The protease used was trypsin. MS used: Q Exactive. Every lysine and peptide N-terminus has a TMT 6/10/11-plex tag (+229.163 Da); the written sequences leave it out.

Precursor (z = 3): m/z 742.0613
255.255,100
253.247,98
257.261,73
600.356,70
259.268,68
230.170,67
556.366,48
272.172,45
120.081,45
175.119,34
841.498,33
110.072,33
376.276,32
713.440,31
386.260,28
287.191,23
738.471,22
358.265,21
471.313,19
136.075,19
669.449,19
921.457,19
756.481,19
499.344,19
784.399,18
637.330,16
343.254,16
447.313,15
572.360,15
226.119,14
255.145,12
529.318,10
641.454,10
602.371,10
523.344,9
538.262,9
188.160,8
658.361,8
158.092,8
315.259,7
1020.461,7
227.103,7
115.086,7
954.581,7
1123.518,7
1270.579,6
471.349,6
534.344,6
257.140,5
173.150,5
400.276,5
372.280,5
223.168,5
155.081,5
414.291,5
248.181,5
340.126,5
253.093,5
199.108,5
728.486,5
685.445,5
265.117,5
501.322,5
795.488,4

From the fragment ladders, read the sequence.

Precursor m/z 742.0613 at 3+ works out to 2223.162 Da neutral mass.

y series read C-terminus first; origin at water plus a proton (19.018):
y1 175.119: +156.101 = R
y(n) 538.262: +363.143 = residues not identified by this step
y(n) 637.330: +99.068 = V
y(n) 784.399: +147.069 = F
y(n) 921.457: +137.058 = H
y(n) 1123.518: +202.061 = a gap, perhaps A + M, or C + V, or D + S
y(n) 1270.579: +147.061 = F
From the end of the y ladder to the whole peptide (MH+): 953.59 = residues not identified by this step

We read the b series from the N-terminus, starting from a proton (1.007):
b1 343.254: +342.247 = L/I with the terminal +229.16
b2 471.313: +128.059 = Q
b3 600.356: +129.043 = E
b4 713.440: +113.084 = L/I
b5 841.498: +128.058 = Q
b6 954.581: +113.083 = L/I

The steps fix LQELQLF[202.061 Da]HFV[363.143 Da]R, where a mass stands for residues that they leave open. L = Leu or Ile.

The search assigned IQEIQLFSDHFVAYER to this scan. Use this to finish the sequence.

Gap 202.061 -> SD (202.059)
Gap 363.143 -> AYE (363.143)
The whole peptide comes to 2223.153 Da, against 2223.162 measured.

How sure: 99%
Fragment ions: 110.072 is imm H, 120.081 is imm F, 136.075 is imm Y, 158.092 is y1-NH3, 175.119 is y1, 230.170 is intact tag, 315.259 is a1, 340.126 is int SDH, 343.254 is b1, 471.313 is b2, 538.262 is y4, 572.360 is a3, 600.356 is b3, 637.330 is y5, 685.445 is a4, 713.440 is b4, 784.399 is y6, 841.498 is b5, 921.457 is y7, 954.581 is b6, 1123.518 is y9, 1270.579 is y10